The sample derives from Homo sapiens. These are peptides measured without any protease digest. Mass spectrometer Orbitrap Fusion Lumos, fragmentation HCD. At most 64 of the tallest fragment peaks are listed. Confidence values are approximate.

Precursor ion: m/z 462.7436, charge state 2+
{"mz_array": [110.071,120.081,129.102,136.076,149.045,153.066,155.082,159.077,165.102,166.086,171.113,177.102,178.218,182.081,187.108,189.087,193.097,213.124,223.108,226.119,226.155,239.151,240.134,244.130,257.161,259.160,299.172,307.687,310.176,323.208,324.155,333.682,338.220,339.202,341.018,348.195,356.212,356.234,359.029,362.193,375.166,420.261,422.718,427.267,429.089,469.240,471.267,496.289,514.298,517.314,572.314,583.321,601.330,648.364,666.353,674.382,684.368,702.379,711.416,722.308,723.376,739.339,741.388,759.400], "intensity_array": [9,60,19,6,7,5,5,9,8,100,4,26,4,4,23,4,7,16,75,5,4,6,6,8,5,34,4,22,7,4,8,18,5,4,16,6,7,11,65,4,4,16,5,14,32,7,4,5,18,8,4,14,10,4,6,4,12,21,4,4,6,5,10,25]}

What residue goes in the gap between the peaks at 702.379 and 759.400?
The separation is 57.021, consistent with glycine (G) at residue mass 57.021.

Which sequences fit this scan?
KQVASSTGF
P(correct): 0.99

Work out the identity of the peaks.
y1 (166.09), y2 (223.11), y3 (324.16), b2 (257.16), b4 (427.27), b5 (514.30), b6 (601.33), b7 (702.38), b8 (759.40), b2-H2O (239.15), b2-NH3 (240.13), b3-H2O (338.22), b3-NH3 (339.20), b5-H2O (496.29), b6-H2O (583.32), b7-H2O (684.37), b8-H2O (741.39), a7 (674.38), AS internal (159.08), VA internal (171.11), ST internal (189.09), QVA internal (299.17), F immonium (120.08)

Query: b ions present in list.
b2, b4, b5, b6, b7 and b8.